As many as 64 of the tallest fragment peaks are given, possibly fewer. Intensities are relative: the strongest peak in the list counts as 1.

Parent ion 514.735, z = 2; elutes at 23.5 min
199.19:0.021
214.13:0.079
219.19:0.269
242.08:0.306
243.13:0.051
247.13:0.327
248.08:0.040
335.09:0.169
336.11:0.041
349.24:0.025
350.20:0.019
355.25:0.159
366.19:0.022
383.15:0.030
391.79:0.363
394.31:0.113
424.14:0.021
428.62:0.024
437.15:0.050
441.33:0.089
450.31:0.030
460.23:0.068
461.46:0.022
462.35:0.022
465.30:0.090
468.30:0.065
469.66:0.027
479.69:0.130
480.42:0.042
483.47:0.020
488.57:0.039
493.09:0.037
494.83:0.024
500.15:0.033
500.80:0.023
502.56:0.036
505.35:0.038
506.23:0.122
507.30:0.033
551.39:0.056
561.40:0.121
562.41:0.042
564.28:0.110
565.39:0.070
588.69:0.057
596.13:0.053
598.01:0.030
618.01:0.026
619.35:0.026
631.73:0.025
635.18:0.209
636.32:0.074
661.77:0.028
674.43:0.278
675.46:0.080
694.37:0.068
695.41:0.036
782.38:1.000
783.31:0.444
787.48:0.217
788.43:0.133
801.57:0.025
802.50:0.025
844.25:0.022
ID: FVFANDC(cam)R
Reliability: very high, 99%
Modified residues: carbamidomethylation on C7
Monoisotopic mass: 1027.4546 Da
Intensity explained: 56%
Precursor neutral mass: 1027.455 Da
Order not shown by the fragments: C7-R8
Assigned peaks: [(782.38, "y6"), (783.31, "y6 iso1"), (391.79, "y6++"), (247.13, "b2"), (219.19, "a2"), (635.18, "y5"), (335.09, "y2"), (561.40, "b5-H2O"), (394.31, "b3"), (564.28, "y4"), (465.30, "b4"), (441.33, "y7++"), (636.32, "y5 iso1"), (694.37, "b6"), (551.39, "a5"), (695.41, "b6 iso1"), (450.31, "y3"), (366.19, "a3")]

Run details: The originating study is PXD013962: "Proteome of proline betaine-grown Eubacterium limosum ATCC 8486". Organism of origin: Eubacterium limosum. Experimental condition: strain: ATCC 8486; material: cells; medium: defined medium with 50 mM proline betaine; treatment: growth substrate proline betaine. Digestion: trypsin. Spectra were acquired on Orbitrap Fusion. Expect fragment mass errors of up to 0.5 m/z.